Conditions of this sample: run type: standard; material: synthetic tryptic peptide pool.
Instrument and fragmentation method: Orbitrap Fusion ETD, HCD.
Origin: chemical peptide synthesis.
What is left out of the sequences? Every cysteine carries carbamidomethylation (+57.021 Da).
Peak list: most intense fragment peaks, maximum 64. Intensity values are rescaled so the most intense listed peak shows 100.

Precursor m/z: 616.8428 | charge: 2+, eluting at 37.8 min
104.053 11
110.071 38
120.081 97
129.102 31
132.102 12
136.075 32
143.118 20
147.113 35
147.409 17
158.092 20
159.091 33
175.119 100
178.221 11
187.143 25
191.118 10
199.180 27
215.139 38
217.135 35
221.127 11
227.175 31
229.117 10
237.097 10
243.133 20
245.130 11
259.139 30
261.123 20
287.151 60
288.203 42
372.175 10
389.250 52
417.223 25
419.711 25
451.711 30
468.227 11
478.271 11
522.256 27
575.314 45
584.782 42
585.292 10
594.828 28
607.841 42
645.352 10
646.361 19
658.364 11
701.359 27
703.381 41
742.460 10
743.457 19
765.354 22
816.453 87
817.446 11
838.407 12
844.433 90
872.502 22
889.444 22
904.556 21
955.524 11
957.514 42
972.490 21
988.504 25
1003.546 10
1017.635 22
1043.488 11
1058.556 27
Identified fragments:
175.119	y1
389.250	y3
575.314	y5
703.381	y6
816.453	y7
261.123	b2
417.223	b3
658.364	b5
844.433	b7
957.514	b8
1058.556	b9
158.092	y1-NH3
259.139	y2-NH3
955.524	y8-NH3
478.271	y8-NH3++
607.841	parent-H2O++
187.143	internal LT-CO
215.139	internal LT
243.133	internal EL
120.081	imm. F
817.446	y7 iso1
Ranked matches: {"[+42.0106]-AFRLQGELTR": "85%"}
Calculated monoisotopic mass: 1231.6673 Da
Backbone bonds with an ion: 7 of 9
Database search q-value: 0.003